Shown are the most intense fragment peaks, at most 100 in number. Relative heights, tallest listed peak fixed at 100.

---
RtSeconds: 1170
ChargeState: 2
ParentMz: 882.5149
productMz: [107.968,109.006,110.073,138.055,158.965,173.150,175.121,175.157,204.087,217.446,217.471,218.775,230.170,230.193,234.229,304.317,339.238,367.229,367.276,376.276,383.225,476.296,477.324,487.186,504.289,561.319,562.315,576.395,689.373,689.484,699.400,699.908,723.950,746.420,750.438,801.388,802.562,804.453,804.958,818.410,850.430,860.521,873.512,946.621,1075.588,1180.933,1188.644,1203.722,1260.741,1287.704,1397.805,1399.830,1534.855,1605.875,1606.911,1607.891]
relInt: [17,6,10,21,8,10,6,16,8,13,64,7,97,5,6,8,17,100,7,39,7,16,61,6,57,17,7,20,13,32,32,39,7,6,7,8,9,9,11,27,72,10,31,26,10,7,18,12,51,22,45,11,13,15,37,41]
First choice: (tmt)-HHGQEGSILVTK(tmt)
Estimated confidence: secure, 99%
Other candidates: n/a
Mods: a TMT 6/10/11-plex tag on the N-terminus and a TMT 6/10/11-plex tag on K12
Error: +3.2 ppm
Bond coverage: 10 of 11
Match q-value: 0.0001
Protein's organism: Rattus norvegicus
Measured neutral mass: 1763.015 Da
Residues whose order the peaks leave open: G6-S7
Ions assigned:
110.073: imm H
230.170: whole tag
339.238: a1
367.229: b1
376.276: y1
476.296: a2
477.324: y2
504.289: b2
561.319: b3
576.395: y3
689.373: b4
689.484: y4
699.400: y11++
699.908: y11++ 13C
801.388: b5-NH3
802.562: y5
818.410: b5
873.512: parent-H2O++
946.621: y7
1188.644: b9
1203.722: y9
1260.741: y10
1287.704: b10
1397.805: y11

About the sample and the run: The sample originates from Rattus norvegicus. Sample conditions: material: adenohypophysis; multiplexed conditions: negative control and GnRH (gonadorelin) treated. The peptides result from digestion with trypsin. Fragmentation by HCD; spectra measured on Q Exactive HF.